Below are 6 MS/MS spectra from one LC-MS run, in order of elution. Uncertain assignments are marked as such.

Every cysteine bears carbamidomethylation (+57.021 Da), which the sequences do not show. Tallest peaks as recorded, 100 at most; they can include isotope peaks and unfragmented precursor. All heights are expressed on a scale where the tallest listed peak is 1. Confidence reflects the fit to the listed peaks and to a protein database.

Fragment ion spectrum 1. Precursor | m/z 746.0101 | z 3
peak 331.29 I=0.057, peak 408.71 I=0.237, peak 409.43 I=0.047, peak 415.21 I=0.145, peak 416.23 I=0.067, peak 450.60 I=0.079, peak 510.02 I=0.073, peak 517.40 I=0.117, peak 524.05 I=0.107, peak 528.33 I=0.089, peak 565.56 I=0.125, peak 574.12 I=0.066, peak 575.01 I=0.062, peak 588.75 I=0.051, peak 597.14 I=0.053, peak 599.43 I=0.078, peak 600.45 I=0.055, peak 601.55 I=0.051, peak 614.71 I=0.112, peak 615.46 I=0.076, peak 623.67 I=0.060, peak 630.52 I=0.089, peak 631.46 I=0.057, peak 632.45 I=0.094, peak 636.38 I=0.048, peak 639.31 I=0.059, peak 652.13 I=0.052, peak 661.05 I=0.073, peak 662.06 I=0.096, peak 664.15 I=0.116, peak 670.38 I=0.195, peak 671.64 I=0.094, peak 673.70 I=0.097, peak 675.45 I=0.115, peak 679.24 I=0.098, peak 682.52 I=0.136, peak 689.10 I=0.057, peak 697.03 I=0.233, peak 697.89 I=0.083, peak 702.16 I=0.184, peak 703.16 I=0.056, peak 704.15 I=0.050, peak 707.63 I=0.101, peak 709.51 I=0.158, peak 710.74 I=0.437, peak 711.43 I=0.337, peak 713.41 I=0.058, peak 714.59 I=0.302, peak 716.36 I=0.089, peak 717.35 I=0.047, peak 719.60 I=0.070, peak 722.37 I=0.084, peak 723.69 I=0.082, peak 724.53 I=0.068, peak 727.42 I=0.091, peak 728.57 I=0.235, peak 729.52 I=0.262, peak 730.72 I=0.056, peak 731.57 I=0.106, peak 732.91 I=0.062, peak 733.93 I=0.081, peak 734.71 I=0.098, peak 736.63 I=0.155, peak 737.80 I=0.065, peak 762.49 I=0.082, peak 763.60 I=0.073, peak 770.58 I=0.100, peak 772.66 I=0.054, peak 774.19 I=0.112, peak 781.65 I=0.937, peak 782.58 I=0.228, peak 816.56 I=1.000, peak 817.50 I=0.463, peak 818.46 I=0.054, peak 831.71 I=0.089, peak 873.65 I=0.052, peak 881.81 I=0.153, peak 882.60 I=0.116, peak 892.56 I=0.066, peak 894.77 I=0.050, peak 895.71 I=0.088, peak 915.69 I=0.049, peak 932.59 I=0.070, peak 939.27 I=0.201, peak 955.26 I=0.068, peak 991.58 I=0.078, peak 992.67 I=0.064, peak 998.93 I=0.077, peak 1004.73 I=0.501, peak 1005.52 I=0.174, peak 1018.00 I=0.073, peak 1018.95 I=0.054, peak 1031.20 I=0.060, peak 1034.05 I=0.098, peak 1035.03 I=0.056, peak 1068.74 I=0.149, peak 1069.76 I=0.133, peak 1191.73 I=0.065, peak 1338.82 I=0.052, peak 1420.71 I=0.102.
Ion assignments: no ion series assigned
Ranked matches: no confident match
Observed mass: 2235.008 Da

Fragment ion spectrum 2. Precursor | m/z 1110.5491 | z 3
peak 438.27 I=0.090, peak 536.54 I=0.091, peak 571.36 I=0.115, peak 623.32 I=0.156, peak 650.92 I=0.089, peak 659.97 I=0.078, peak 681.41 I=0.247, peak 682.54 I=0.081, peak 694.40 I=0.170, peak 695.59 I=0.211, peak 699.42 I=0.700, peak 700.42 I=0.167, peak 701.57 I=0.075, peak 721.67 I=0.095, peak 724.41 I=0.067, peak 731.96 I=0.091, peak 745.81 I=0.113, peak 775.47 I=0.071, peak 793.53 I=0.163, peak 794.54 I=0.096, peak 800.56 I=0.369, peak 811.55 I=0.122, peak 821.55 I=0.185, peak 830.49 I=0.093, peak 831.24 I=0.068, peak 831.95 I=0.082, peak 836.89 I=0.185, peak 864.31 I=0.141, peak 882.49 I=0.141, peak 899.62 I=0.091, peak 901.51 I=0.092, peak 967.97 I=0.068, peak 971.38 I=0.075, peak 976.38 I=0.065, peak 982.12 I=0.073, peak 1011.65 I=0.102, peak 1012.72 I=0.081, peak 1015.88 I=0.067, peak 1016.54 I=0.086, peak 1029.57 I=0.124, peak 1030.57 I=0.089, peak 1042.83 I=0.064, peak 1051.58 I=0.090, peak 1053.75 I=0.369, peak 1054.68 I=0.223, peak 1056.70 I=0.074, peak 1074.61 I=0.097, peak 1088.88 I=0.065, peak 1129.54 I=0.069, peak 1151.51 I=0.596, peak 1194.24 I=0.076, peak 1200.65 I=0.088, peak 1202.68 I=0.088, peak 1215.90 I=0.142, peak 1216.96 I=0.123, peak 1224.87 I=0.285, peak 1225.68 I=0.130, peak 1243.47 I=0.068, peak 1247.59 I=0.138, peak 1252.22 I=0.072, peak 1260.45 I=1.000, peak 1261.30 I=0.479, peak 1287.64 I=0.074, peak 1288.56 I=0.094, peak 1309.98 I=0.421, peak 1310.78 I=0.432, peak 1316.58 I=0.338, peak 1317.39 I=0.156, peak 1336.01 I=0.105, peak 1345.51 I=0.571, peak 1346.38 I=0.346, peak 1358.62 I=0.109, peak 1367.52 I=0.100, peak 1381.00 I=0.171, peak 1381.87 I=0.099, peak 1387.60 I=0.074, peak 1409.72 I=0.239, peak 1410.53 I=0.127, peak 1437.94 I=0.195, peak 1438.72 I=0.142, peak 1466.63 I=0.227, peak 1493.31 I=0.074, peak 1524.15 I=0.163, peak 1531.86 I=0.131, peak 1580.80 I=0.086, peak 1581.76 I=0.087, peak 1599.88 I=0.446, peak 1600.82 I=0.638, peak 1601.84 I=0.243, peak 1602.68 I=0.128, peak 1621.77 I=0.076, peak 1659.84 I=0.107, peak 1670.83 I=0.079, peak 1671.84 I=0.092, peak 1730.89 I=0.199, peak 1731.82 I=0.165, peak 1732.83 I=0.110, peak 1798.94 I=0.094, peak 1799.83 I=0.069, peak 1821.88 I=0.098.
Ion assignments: no ion series assigned
Ranked matches: none found
Observed mass: 3328.625 Da

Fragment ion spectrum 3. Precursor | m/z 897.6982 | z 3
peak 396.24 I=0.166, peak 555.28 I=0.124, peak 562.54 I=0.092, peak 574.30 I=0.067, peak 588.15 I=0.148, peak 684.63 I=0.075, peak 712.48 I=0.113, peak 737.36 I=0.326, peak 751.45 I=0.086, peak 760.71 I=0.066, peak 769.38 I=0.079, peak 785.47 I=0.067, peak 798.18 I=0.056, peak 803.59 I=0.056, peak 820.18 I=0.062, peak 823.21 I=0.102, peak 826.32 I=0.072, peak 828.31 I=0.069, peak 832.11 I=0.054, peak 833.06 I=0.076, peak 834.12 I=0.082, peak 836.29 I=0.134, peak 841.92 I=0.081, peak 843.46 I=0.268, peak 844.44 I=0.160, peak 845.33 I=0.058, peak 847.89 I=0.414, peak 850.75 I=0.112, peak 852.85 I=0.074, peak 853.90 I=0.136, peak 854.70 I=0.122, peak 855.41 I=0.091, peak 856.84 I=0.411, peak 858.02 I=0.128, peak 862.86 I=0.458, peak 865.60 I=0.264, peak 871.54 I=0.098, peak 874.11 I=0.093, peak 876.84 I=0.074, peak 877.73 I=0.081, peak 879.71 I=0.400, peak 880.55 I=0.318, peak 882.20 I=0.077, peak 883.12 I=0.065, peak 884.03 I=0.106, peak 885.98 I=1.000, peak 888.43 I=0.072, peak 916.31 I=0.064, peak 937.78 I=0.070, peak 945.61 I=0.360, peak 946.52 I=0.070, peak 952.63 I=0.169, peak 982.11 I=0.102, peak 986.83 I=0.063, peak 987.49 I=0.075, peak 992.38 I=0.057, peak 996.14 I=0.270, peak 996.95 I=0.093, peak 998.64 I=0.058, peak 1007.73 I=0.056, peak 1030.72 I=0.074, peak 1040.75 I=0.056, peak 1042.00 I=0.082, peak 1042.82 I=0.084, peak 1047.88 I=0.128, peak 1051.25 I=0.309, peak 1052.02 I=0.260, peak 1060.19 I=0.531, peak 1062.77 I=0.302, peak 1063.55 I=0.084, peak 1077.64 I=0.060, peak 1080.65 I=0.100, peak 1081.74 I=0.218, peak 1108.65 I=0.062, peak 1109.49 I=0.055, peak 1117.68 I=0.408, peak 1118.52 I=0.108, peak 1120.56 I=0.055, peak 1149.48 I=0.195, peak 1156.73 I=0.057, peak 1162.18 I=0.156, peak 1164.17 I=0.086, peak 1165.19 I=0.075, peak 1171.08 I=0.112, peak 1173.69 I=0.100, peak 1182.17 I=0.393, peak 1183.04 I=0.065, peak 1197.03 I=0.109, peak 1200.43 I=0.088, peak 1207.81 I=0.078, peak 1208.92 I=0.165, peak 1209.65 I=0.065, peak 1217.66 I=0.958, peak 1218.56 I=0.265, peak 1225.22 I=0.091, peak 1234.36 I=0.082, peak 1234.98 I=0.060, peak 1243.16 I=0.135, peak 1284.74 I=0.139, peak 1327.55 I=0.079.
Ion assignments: no ion series assigned
Ranked matches: no peptide assigned
Observed mass: 2690.073 Da

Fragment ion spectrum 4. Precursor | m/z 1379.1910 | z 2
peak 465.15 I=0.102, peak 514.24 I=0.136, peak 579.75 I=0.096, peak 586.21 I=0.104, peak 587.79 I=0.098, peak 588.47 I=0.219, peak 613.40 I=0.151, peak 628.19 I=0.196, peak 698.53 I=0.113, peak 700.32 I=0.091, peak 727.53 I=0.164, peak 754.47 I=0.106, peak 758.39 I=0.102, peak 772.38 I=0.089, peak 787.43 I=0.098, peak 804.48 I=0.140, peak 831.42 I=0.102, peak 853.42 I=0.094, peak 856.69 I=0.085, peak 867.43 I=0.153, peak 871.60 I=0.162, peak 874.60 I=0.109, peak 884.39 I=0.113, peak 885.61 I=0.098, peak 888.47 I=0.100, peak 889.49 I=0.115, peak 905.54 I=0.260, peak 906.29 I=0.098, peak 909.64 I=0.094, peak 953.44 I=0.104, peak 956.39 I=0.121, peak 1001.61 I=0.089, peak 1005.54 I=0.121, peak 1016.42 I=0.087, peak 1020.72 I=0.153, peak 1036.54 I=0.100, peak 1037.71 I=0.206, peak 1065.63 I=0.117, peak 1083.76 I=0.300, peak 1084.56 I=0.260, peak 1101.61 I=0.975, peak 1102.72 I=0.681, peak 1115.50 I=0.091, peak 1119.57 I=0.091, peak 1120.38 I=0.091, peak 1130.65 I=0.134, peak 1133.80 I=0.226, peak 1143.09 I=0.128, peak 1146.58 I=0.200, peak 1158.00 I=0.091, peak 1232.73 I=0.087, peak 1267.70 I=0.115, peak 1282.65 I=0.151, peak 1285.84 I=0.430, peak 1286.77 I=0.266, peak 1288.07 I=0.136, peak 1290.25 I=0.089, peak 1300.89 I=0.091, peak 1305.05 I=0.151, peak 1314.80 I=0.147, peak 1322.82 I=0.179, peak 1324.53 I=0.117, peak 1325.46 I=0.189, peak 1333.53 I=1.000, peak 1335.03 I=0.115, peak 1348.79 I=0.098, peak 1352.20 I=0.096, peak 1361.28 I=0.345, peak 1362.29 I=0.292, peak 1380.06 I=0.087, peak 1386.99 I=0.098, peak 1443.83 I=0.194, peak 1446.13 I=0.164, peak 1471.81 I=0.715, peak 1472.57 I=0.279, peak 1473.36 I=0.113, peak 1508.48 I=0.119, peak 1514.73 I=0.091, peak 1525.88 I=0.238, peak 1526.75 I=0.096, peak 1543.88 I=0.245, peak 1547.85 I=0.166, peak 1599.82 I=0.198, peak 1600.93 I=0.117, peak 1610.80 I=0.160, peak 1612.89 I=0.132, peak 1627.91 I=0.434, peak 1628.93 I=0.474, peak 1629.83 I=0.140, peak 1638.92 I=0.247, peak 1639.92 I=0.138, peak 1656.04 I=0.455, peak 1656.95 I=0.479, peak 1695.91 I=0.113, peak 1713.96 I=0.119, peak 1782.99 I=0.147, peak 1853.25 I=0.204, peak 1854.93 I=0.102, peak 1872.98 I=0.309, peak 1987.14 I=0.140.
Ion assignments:
588.47	y5
754.47	b6-H2O
772.38	b6
831.42	y7-NH3
867.43	b7-H2O
888.47	y8-NH3
905.54	y8
1083.76	y10-H2O
1084.56	y10-H2O 13C
1101.61	y10
1102.72	y10 13C
1130.65	a9
1285.84	y12
1286.77	y12 13C
1322.82	y23^2
1525.88	b13-H2O or y14-NH3
1543.88	b13
1599.82	y15
1600.93	y15 13C
1638.92	b14-H2O
1872.98	y17
Ranked matches:
* IR(cit)GFCHLCIGQEAIPVGMENVLSR, 0.35
* none of these, 0.65
Observed mass: 2756.367 Da

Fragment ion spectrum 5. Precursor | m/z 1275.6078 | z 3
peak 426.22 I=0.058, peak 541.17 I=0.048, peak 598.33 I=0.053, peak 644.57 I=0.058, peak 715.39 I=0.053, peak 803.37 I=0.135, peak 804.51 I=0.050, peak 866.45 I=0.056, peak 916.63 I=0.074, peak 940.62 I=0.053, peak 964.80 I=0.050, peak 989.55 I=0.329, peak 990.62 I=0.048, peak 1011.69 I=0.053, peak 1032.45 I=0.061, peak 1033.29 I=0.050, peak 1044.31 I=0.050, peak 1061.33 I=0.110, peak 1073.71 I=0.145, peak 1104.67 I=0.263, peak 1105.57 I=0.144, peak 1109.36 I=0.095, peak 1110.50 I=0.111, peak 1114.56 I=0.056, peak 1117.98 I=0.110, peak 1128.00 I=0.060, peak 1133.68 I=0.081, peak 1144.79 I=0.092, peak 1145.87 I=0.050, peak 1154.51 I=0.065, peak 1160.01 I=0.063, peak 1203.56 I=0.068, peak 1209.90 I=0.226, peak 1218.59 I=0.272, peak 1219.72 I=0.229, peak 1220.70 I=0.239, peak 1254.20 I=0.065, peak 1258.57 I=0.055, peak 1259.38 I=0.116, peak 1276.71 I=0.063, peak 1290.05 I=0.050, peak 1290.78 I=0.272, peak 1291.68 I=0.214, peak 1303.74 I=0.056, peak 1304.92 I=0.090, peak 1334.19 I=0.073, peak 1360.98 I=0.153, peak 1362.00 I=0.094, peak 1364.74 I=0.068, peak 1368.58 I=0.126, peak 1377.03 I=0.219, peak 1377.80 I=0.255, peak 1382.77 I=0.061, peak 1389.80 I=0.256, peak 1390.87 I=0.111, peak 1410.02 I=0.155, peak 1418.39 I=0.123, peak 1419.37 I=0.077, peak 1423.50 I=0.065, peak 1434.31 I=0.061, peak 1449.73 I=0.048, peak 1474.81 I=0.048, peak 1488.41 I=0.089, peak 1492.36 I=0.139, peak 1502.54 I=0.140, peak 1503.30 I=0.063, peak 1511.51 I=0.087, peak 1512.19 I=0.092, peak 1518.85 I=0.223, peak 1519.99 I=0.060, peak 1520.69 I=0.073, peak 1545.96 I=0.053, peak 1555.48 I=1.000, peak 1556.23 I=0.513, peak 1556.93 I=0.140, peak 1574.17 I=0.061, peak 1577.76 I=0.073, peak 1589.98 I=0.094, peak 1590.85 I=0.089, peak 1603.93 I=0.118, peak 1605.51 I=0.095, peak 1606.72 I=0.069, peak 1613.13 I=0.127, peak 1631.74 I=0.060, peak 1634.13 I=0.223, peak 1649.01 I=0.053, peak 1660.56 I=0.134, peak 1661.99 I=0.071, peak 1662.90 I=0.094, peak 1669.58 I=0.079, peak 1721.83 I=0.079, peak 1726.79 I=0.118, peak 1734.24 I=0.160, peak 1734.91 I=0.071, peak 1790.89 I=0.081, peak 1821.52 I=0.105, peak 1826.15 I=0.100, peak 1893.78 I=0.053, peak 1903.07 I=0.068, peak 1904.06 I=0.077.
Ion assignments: no ion series assigned
Ranked matches: no peptide assigned
Observed mass: 3823.802 Da

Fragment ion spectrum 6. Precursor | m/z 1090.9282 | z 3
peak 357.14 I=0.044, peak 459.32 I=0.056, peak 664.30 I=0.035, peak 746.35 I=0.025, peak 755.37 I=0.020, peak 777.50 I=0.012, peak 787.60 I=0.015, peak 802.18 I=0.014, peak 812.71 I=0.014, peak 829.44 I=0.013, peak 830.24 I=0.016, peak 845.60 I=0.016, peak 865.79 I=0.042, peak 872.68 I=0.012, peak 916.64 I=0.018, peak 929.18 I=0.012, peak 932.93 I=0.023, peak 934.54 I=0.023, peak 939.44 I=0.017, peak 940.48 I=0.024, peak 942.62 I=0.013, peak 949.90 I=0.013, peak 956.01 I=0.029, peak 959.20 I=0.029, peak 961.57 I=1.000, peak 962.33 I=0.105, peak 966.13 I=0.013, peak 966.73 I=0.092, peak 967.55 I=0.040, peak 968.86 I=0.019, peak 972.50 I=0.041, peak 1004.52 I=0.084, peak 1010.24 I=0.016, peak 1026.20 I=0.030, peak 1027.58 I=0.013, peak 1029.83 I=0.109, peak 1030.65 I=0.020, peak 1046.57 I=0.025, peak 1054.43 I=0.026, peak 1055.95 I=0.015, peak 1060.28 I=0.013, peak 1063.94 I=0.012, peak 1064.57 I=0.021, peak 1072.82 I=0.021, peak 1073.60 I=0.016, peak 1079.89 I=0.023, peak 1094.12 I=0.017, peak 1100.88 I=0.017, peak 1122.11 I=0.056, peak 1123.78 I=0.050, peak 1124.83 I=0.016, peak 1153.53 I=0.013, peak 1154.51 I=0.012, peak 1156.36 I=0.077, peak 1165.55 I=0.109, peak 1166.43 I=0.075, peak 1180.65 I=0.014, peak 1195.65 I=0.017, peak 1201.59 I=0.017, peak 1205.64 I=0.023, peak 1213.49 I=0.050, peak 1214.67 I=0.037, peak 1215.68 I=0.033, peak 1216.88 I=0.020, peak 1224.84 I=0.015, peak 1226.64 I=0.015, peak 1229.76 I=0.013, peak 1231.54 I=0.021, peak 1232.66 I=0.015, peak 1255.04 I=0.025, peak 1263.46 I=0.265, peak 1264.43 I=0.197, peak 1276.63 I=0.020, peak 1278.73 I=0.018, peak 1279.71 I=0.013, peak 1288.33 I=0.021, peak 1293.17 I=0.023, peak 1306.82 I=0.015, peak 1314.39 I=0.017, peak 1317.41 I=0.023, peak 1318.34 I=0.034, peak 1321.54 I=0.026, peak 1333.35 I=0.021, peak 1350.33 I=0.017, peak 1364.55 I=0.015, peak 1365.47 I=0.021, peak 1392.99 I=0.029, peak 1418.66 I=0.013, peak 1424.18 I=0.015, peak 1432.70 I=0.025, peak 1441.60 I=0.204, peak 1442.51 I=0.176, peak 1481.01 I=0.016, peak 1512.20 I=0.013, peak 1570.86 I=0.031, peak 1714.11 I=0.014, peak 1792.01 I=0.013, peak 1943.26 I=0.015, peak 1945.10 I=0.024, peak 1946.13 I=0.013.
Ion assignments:
459.32	y4
746.35	b7
961.57	y28^3
966.73	y9
967.55	y9 13C
972.50	y18^2
1004.52	y29^3
1029.83	y19^2
1079.89	y10
1156.36	y22-H2O^2
1165.55	y22^2
1213.49	b12
1214.67	b12 13C
1263.46	y24^2
1392.99	y27^2
1441.60	y28^2
Ranked matches:
* IFEPGSDPVSALNSIAVEHN(deam)LLPLLALPSQK, 0.70
* none of these, 0.30
Observed mass: 3269.763 Da

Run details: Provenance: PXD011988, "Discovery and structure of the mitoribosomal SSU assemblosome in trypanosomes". The sample derives from Trypanosoma brucei brucei TREU927. Affinity-purified small subunit assembly intermediate of the Trypanosoma brucei mitochondrial ribosome was analysed by LC-MS/MS to inventory mitoribosomal proteins and maturation factors. The inventory supported a cryo-EM structure. No comparison groups are designed. Conditions of this sample: strain: TREU927; material: affinity-purified mitoribosomal small subunit assembly intermediate. Peptides were generated by digestion with trypsin. Data acquired on LTQ Orbitrap Elite. Low-resolution MS/MS; allow 0.5 m/z on fragment masses.